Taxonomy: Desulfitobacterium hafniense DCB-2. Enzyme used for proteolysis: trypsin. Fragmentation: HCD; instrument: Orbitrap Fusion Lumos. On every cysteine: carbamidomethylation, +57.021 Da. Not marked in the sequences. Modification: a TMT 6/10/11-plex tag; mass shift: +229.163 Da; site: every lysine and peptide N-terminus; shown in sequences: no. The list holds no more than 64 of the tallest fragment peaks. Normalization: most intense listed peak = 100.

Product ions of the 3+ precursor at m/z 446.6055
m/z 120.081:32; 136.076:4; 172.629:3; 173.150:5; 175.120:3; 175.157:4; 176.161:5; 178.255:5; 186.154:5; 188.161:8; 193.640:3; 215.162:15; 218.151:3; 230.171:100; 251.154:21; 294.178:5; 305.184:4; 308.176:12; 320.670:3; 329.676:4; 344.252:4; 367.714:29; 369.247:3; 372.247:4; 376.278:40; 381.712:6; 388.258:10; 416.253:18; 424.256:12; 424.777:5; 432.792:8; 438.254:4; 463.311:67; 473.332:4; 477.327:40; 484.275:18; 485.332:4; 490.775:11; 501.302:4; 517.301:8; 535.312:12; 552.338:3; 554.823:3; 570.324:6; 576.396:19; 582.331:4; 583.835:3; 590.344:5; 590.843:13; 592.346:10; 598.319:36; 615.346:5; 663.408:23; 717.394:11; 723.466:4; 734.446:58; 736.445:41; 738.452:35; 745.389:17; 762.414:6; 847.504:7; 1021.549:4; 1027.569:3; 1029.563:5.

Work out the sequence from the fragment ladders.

The precursor ion (m/z 446.6055, charge 3+) has a neutral mass of 1336.795 Da.

Stepping through the y ions from the C-terminus, beginning from water plus a proton (19.018):
y1 376.278: +357.260 = K(+229.16)
y2 463.311: +87.033 = S
y3 576.396: +113.085 = L/I
y4 723.466: +147.070 = F
What remains between the final y ion and the whole peptide (MH+)? 614.34 = an open gap

b ladder as read from the N-terminus, with a proton (1.007) as the base:
b2 501.302: +500.295 = tentatively D + R, after taking off the terminal +229.16, order unknown
b3 615.346: +114.044 = N
b4 762.414: +147.068 = F
Taking water and the last b ion from MH+ leaves 557.38 = an open gap

Combined: [500.295]NFLSK. These steps give only the mass of each gap. Leu and Ile weigh the same, so both are written L.

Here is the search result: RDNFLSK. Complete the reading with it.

- (+229.16)-RD: calculated 500.291, observed 500.295
Peptide mass: 1336.787 Da (calculated).

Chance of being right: 99%
Interpreted peaks: 120.081 = immonium F, 193.640 = b1(2+), 230.171 = tag ion, 251.154 = b2(2+), 308.176 = b3(2+), 376.278 = y1, 381.712 = b4(2+), 438.254 = b5(2+), 463.311 = y2, 484.275 = b2-17, 501.302 = b2, 576.396 = y3, 598.319 = b3-17, 615.346 = b3, 723.466 = y4, 745.389 = b4-17, 762.414 = b4